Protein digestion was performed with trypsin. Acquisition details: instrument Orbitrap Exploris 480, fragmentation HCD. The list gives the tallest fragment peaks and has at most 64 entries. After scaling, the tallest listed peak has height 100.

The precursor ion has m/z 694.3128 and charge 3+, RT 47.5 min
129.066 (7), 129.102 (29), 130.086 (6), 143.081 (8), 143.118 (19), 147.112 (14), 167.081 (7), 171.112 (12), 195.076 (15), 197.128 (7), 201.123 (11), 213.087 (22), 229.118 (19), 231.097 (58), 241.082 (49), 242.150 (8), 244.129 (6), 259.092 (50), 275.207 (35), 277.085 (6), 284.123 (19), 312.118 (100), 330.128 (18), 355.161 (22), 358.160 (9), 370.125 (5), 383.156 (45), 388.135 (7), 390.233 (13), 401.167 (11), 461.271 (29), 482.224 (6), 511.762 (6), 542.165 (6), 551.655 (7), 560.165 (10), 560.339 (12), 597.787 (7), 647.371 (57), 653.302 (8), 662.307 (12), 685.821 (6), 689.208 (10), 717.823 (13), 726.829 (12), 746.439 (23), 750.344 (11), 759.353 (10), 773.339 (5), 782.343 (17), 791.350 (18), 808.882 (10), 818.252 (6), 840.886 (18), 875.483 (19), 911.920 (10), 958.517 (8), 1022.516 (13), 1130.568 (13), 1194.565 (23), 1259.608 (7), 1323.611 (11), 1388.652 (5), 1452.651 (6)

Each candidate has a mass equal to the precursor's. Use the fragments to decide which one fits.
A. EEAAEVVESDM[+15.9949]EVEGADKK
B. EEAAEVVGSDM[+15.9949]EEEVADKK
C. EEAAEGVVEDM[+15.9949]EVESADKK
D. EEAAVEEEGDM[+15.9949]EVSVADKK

Choice D (EEAAVEEEGDM[+15.9949]EVSVADKK). Counting the matched b and y ions gives 11 for A, 12 for B, 9 for C and 22 for D.

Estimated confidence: almost certain, 99%
Peak annotations:
m/z 147.112: y1 +K
m/z 275.207: y2 +K
m/z 390.233: y3 +D
m/z 461.271: y4 +A
m/z 560.339: y5 +V
m/z 647.371: y6 +S
m/z 746.439: y7 +V
m/z 875.483: y8 +E
m/z 1022.516: y9 +M[+15.9949]
m/z 511.762: y9²⁺
m/z 1194.565: y11 +GD
m/z 597.787: y11²⁺
m/z 1323.611: y12 +E
m/z 662.307: y12²⁺
m/z 1452.651: y13 +E
m/z 726.829: y13²⁺
m/z 791.350: y14²⁺ +E
m/z 840.886: y15²⁺ +V
m/z 911.920: y17²⁺ +AA
m/z 259.092: b2 +EE
m/z 330.128: b3 +A
m/z 401.167: b4 +A
m/z 129.102: y1-H2O
m/z 130.086: y1-NH3
m/z 958.517: y9-CH4SO
m/z 1130.568: y11-CH4SO
m/z 1259.608: y12-CH4SO
m/z 653.302: y12-H2O²⁺
m/z 1388.652: y13-CH4SO
m/z 717.823: y13-H2O²⁺
m/z 759.353: y14-CH4SO²⁺
m/z 782.343: y14-H2O²⁺
m/z 808.882: y15-CH4SO²⁺
m/z 241.082: b2-H2O
m/z 312.118: b3-H2O
m/z 383.156: b4-H2O
m/z 482.224: b5-H2O
m/z 231.097: a2
m/z 143.081: internal-AA
m/z 143.118: internal-AV-CO
m/z 171.112: internal-AV
m/z 201.123: internal-VE-CO
m/z 229.118: internal-VE
m/z 242.150: internal-AAV
m/z 244.129: internal-DK
m/z 277.085: internal-M[+15.9949]E
m/z 358.160: internal-VEE
m/z 370.125: internal-EEE-H2O
m/z 388.135: internal-EEE